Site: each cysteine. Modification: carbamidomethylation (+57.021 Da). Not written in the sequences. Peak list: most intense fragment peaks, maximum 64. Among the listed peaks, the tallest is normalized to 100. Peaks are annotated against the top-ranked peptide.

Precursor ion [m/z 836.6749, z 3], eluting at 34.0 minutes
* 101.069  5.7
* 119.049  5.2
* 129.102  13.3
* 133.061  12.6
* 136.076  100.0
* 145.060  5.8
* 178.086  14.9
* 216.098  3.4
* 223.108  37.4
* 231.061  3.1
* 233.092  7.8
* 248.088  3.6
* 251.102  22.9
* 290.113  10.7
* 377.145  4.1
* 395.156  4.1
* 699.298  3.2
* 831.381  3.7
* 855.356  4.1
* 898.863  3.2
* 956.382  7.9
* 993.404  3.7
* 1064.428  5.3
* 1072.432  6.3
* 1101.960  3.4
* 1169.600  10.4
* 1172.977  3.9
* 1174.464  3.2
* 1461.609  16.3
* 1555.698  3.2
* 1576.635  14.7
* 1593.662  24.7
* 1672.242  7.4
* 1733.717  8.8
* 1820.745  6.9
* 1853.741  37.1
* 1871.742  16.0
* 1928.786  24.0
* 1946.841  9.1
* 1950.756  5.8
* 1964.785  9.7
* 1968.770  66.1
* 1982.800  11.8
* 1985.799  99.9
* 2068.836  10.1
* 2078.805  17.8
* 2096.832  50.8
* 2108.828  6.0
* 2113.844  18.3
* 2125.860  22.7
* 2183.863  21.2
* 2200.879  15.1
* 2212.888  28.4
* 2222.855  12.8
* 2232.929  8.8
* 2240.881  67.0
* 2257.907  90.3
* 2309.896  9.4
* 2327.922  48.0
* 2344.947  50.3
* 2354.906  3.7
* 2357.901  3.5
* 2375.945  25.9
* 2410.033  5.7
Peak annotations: 133.061 y1 | 136.076 Y immonium | 145.060 SG internal | 216.098 SQ internal | 223.108 a2 | 231.061 y2-NH3 | 233.092 b2-H2O | 248.088 y2 | 251.102 b2 | 290.113 b3-H2O | 377.145 b4-H2O | 395.156 b4 | 956.382 y16-NH3++ | 993.404 y17++ | 1172.977 y21++ | 1576.635 y13-NH3 | 1593.662 y13 | 1853.741 y15-H2O | 1871.742 y15 | 1928.786 y16 | 1968.770 y17-NH3 | 1985.799 y17 | 2096.832 y18-NH3 | 2113.844 y18 | 2183.863 y19-NH3 | 2200.879 y19 | 2240.881 y20-NH3 | 2257.907 y20 | 2327.922 y21-NH3 | 2344.947 y21 | 2375.945 b21
Suggested sequence: YSGSQGGYDRYSGGNYRDNYDN
Reliability: very likely, 90%
Chemical formula: C105H142N32O41
Theoretical neutral mass: 2507.0010 Da
Mass error: +0.7 ppm
Share of listed intensity explained: 76%
Bonds covered: 10 of 21
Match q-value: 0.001
Protein match: RNA-binding protein 3 (Rbm3, O89086)
Protein positions: 132-153
Taxon: Mus musculus
Observed mass: 2507.003 Da
Stretches of unproven order: Y8-D9, R10-Y20

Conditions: Source organism: Mus musculus. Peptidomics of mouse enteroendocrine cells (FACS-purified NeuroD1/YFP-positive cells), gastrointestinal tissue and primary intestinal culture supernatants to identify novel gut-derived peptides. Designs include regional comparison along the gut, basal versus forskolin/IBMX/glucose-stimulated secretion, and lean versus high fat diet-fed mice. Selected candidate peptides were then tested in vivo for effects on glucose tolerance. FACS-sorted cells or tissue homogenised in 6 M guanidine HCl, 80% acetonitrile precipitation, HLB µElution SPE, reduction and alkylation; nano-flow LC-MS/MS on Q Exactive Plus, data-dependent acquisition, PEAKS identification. No digest: the peptides were measured without adding a protease.